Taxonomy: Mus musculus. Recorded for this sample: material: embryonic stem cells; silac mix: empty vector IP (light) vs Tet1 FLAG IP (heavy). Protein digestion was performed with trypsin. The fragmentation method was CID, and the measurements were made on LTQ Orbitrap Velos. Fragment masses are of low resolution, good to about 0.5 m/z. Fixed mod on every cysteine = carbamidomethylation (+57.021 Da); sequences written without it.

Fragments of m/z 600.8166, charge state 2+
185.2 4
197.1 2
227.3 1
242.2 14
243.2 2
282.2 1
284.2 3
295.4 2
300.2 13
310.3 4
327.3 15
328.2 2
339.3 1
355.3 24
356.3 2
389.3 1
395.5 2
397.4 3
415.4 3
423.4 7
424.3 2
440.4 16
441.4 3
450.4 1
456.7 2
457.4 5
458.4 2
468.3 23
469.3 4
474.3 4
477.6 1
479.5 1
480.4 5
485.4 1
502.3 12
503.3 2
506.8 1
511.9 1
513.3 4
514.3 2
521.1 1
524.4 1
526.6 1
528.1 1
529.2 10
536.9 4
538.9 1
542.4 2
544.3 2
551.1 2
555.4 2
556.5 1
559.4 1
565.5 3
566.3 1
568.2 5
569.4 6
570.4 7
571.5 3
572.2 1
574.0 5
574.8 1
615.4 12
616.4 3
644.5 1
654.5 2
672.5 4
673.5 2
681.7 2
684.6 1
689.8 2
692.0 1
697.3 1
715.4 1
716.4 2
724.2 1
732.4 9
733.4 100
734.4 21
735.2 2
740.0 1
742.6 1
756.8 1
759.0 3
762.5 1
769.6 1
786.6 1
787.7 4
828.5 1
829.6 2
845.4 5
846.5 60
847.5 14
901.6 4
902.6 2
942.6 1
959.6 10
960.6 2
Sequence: AGLILFGNDDR(+10.01)
Confidence: 99%
Other contenders: none found
PTMs: a heavy SILAC label on R11; Chemical formula: C46[13C]6H83N11[15N]4O17; Intensity explained: 69%; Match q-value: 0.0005; Species: Mus musculus; Order not shown by the fragments: N8-D9
Identified fragments:
185.2,y1
242.2,b3
300.2,y2
327.3,a4
355.3,b4
356.3,b4 13C
440.4,a5
468.3,b5
469.3,b5 13C
480.4,y8++
529.2,y4
536.9,y9++
565.5,y10++
615.4,b6
616.4,b6 13C
654.5,b7-H2O
672.5,b7
716.4,y6-NH3
733.4,y6
734.4,y6 13C
846.5,y7
847.5,y7 13C
901.6,b9
902.6,b9 13C
959.6,y8
960.6,y8 13C